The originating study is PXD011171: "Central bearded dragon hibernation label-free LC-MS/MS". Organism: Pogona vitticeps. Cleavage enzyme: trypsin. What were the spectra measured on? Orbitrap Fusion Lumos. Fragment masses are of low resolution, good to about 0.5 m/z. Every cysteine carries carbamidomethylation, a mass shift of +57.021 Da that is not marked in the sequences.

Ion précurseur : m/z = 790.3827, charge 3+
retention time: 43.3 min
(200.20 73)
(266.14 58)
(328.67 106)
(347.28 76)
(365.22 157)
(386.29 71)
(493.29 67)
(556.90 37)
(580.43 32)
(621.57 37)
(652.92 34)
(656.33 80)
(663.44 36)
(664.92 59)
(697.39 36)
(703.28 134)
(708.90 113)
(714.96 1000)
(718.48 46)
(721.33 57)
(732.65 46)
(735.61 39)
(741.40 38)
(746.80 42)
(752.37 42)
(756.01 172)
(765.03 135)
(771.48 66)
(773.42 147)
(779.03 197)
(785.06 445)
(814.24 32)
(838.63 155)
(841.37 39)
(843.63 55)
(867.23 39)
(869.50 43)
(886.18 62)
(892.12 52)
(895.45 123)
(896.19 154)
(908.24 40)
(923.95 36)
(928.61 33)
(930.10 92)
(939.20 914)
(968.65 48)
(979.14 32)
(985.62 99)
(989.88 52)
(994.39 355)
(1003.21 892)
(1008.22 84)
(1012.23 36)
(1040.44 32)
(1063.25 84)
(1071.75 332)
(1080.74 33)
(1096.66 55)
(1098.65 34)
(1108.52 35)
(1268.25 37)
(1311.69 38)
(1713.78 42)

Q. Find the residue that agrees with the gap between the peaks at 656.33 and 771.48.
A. They sit 115.15 apart, and that matches aspartate (D) (residue mass 115.03).

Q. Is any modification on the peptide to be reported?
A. Nope.

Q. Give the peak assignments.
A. 200.20 a2, 328.67 y5^2, 347.28 b3-H2O, 365.22 b3, 386.29 y6^2, 493.29 b4, 580.43 b5, 621.57 y11^2, 656.33 y5, 664.92 y12^2, 708.90 y19-H2O^3, 714.96 y19^3, 721.33 y13^2, 756.01 y14-H2O^2, 765.03 y14^2, 771.48 y6, 838.63 y15^2, 841.37 b7, 869.50 y7-NH3, 895.45 y16^2, 928.61 b8, 930.10 y17-H2O^2, 939.20 y17^2, 985.62 y8, 994.39 y18-H2O^2 or y18-NH3^2, 1003.21 y18^2, 1071.75 y19^2, 1311.69 y12-NH3, 1713.78 b16

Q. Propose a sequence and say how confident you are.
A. NLHQSNFSLSGAQVDDNNPRR
ID confidence: 99%

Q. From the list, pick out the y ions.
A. y5, y6, y8, y11, y12, y13, y14, y15, y16, y17, y18 and y19.

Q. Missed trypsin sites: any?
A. Cleavage did not occur after R20; the total is 1.

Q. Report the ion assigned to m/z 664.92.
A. The annotation at m/z 664.92 is y12^2, which stands for the last 12 residues (SGAQVDDNNPRR), charge 2+.